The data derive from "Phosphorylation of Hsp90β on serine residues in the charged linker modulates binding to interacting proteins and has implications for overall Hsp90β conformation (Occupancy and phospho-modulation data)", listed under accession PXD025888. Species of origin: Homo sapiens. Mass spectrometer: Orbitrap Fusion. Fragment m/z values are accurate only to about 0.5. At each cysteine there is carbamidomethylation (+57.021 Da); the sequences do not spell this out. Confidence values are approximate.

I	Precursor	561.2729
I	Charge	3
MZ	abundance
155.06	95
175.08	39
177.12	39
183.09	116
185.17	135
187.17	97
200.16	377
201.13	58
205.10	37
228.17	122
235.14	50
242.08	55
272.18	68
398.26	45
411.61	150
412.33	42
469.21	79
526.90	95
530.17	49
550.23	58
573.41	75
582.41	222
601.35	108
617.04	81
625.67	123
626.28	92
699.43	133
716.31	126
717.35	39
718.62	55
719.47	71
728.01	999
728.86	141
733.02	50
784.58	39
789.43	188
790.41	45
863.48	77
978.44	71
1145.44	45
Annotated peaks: y1 +R(+10) = 185.17, y3 +NV = 398.26, y7++ = 469.21, y9++ +PE = 582.41, y10++ +S = 625.67, y11++ +F = 699.43, y12++ +G = 728.01, y13++ +L = 784.58, b2 +NL = 228.17, y9-H2O++ = 573.41, y10-H2O++ = 617.04, a2 = 200.16, y6++ or y10-H2O+++ = 411.61
Best match: NLGFSPEDR(+10)EENVR(+10)
Confidence: secure, 99%
Also possible: -
Modifications: a heavy SILAC label on R9 and a heavy SILAC label on R14 | Molecular formula: C57[13C]12H108N14[15N]8O26 | Calculated monoisotopic mass: 1680.7970 Da | Intensity explained: 56% | Bond coverage: 8 of 13 | Protein: Bifunctional 3'-phosphoadenosine 5'-phosphosulfate synthase 1 (PAPSS1, O43252) | Taxon: Homo sapiens